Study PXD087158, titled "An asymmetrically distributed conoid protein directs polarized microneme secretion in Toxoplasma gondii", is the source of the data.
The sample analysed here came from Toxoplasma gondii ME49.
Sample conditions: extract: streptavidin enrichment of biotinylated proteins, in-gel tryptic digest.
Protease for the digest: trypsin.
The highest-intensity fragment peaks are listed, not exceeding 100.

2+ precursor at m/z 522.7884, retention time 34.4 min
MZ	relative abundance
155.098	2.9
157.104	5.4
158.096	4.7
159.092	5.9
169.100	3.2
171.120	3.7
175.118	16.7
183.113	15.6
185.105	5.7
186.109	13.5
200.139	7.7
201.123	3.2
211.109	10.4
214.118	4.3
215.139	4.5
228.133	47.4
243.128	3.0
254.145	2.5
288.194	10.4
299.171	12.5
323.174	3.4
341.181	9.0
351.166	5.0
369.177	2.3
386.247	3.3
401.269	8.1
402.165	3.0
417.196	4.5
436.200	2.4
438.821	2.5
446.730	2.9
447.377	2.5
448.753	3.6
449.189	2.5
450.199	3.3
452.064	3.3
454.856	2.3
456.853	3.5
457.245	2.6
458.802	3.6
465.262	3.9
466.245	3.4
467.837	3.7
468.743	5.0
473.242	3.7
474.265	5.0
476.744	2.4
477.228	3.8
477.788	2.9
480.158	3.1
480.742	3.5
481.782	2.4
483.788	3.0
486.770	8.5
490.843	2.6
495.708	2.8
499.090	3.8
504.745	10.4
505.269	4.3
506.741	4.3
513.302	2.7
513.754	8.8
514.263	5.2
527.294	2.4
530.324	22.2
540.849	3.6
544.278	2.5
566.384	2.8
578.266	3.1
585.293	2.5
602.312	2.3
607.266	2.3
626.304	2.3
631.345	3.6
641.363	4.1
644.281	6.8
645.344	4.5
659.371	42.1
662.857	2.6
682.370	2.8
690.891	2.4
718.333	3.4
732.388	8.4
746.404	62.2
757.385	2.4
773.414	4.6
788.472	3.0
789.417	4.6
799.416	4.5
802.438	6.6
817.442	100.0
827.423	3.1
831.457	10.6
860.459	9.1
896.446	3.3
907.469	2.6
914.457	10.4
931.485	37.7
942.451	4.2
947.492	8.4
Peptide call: LNASEELLR (firm)
Modifications: none; Chemical formula: C44H77N13O16; Monoisotopic mass: 1043.5611 Da; Precursor error: +1.1 ppm; Intensity explained: 52%; Protein: Uncharacterized protein (TGME49_222240, S8FB73); Position in protein: 173-181; Species: Toxoplasma gondii; Neutral mass: 1043.562 Da
Ions assigned: {"y7": 817.442, "y6": 746.404, "b2": 228.133, "y5": 659.371, "y8": 931.485, "y4": 530.324, "y1": 175.118, "b3": 299.171, "y8-NH3": 914.457, "b2-NH3": 211.109, "a2": 200.139, "b6": 644.281, "y5-H2O": 641.363, "y8(2+)": 466.245, "internal-NASE": 402.165, "y4-NH3": 513.302, "y8-H2O(2+)": 457.245, "b4-NH3": 369.177}